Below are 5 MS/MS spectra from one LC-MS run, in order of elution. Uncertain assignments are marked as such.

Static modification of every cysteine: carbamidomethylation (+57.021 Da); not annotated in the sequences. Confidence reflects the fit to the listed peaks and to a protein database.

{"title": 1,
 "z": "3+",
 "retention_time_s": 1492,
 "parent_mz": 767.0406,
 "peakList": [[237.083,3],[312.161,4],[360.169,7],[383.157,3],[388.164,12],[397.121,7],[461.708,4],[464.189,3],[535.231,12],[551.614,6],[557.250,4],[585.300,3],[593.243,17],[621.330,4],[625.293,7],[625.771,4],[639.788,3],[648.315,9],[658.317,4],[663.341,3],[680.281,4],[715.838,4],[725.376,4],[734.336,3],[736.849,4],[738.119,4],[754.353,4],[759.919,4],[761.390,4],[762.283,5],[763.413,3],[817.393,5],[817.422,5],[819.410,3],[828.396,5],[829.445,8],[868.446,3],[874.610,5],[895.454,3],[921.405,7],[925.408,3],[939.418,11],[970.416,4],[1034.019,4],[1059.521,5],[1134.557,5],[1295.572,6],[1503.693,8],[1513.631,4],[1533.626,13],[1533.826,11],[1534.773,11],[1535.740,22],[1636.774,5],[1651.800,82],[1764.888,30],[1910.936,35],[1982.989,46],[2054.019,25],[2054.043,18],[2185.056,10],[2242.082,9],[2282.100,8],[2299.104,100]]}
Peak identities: 829.445 is y7, 1651.800 is y14, 1764.888 is y15 +I, 1982.989 is y17 +AF, 2054.019 is y18 +A, 2185.056 is y19 +M, 2242.082 is y20 +G, 388.164 is b5, 535.231 is b6 +F, 648.315 is b7 +I, 817.393 is y14-H2O(2+), 360.169 is a5, 2299.104 is p, 557.250 is int. PSKDE
Suggested sequence: GGMAAFIPSKDEEHNNQVLNK
Conf.: 0.85
Molecular formula: C98H155N29O33S
Residues whose order the peaks leave open: P8-H14, N15-K21

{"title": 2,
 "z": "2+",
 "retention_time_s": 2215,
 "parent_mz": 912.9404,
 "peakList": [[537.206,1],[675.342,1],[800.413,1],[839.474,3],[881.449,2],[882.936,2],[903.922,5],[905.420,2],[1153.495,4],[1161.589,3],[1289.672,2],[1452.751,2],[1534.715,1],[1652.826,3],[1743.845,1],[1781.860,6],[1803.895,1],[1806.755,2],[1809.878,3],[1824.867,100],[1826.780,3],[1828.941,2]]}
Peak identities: 1161.589 is y9, 1289.672 is y10 +K, 1452.751 is y11 +Y, 1652.826 is y13 +AE, 903.922 is p-H2O(2+), 1824.867 is p
Suggested sequence: [Carbamyl]-EAEYKDWTIEQITR
Conf.: 0.35

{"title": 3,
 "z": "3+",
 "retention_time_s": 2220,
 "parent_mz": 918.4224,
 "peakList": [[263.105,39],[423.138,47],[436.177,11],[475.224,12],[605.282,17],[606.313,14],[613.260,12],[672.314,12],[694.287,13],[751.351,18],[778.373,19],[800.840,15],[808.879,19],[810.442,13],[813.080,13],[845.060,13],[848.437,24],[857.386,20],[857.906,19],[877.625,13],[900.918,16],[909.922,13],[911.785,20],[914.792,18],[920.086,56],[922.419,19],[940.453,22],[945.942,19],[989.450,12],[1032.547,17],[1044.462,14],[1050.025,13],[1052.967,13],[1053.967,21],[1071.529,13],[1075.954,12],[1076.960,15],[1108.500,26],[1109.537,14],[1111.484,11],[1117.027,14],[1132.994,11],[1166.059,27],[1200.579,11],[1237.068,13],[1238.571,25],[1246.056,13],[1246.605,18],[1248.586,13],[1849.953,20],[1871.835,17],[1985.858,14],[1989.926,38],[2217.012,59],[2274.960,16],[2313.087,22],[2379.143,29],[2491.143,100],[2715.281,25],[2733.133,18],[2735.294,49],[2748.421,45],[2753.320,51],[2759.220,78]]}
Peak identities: 263.105 is y2 +PM[Oxidation], 423.138 is y3 +C, 1989.926 is b20, 1052.967 is b21(2+) +D, 1109.537 is b22(2+) +I, 1166.059 is b23(2+) +I, 2491.143 is b24 +C, 1246.056 is b24(2+), 900.918 is b18-NH3(2+), 1871.835 is b19-NH3, 1044.462 is b21-NH3(2+), 2313.087 is b23-H2O, 1237.068 is b24-H2O(2+)
Suggested sequence: SVDPSRPVQYEGGGADTTATDIICPM[Oxidation]
Conf.: 0.55

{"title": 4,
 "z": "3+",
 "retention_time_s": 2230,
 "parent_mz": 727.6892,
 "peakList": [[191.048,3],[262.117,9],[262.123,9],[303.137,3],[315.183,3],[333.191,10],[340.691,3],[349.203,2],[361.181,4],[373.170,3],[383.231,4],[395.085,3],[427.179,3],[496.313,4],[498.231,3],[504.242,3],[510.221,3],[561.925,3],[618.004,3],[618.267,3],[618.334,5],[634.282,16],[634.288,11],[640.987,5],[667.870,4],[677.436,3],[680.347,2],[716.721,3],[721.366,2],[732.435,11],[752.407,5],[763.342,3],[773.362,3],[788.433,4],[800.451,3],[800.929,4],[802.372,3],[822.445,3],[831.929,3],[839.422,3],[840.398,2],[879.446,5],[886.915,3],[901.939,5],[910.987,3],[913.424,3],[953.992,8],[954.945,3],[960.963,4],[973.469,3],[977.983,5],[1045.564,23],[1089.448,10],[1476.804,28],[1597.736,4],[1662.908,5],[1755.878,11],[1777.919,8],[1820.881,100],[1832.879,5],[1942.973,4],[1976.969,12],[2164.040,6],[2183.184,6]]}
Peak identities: no assignments
Suggested sequence: none found

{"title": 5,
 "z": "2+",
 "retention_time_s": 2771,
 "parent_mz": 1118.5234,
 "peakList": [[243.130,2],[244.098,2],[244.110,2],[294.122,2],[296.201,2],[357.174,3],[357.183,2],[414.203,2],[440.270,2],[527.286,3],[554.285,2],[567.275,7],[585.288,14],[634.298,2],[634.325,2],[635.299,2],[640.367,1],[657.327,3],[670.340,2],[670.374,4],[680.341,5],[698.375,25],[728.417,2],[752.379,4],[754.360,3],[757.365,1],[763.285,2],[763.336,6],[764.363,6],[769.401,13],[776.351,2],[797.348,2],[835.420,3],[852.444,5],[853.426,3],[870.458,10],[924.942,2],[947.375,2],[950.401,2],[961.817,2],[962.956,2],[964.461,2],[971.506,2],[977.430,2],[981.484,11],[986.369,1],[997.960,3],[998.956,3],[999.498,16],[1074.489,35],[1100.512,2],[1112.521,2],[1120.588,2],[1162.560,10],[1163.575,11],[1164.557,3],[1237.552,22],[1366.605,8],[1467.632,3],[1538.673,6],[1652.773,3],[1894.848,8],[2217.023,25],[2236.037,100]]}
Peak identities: 634.298 is y5, 763.336 is y6 +E, 977.430 is y8 +DV, 1074.489 is y9 +P, 1237.552 is y10 +Y, 1366.605 is y11 +E, 1467.632 is y12 +T, 1538.673 is y13 +A, 1894.848 is y16 +NEI, 243.130 is b2 +EI, 585.288 is b5 +VNE, 698.375 is b6 +I, 769.401 is b7 +A, 870.458 is b8 +T, 999.498 is b9 +E, 1162.560 is b10 +Y, 567.275 is b5-H2O, 752.379 is b7-NH3, 852.444 is b8-H2O, 853.426 is b8-NH3, 981.484 is b9-H2O, 670.374 is a6, 971.506 is a9, 2236.037 is p, 357.174 is int. NEI
Suggested sequence: EIVNEIATEYPDVELAHMY
Conf.: 0.99
Molecular formula: C100H150N22O34S
Residues whose order the peaks leave open: E1-I2, N4-E5, D12-V13, L15-Y19

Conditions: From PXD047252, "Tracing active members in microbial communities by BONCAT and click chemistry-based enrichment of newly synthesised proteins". The study covers Saccharomyces cerevisiae and Escherichia coli str. K-12 substr. W3110. Sample details: extract: newly synthesised protein eluate (amino acid-blocked streptavidin beads). Protein cleavage by trypsin. Data were collected on Bruker Daltonics timsTOF series.